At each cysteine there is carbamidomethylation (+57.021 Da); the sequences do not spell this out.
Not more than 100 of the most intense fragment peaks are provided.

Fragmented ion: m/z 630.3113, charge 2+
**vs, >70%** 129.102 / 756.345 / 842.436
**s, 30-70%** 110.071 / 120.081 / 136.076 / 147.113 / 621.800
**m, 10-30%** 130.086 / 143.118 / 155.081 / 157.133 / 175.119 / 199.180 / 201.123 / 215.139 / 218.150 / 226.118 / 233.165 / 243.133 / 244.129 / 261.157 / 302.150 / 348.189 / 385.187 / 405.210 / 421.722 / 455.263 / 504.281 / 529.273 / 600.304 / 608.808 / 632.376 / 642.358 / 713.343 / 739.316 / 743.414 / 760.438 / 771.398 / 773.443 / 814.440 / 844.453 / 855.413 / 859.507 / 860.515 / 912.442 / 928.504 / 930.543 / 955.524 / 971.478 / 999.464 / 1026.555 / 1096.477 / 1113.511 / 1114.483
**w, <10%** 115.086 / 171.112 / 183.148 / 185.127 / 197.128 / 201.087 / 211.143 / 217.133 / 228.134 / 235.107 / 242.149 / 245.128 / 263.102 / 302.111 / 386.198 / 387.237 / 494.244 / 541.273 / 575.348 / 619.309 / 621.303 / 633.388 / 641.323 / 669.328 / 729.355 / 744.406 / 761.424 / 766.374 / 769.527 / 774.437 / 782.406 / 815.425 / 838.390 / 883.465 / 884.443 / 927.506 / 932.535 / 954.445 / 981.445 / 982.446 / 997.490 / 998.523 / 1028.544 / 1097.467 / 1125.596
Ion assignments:
y(1)-H2O 129.10
b(5) 756.35
immonium F 120.08
y(1) 147.11
parent-NH3++ 621.80
y(2) 261.16
y(1)-NH3 130.09
y(5) 504.28
b(7) 912.44
b(8) 999.46
b(6) 855.41
y(2)-NH3 244.13
y(4) 405.21
b(5)-NH3 739.32
b(9)-NH3 1096.48
a(8) 971.48
y(3) 348.19
b(9) 1113.51
b(4) 641.32
b(8)-NH3 982.45
parent-H2O++ 621.30
y(7) 766.37
y(6) 619.31
b(3) 494.24
a(7) 884.44
b(8)-H2O 981.45
b(6)-NH3 838.39
Likeliest peptide: [Carbamyl]-RFFFDVGSNK
Assignment confidence: very likely
PTMs: carbamylation on the N-terminus
Monoisotopic mass: 1258.6095 Da
Backbone bonds with an ion: 7 of 9
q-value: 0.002
Order not fixed by the main ion series: R1-F3

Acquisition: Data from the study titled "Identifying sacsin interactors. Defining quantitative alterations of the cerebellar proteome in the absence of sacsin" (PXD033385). The study covers Homo sapiens and Mus musculus. Sample conditions: strain: C57BL/6; material: cerebellum; genotype: Sacs knockout; extract: whole tissue lysate (8 M urea); method: Orbitrap Exploris 480. The enzyme used for digestion was trypsin. Fragmentation used: HCD.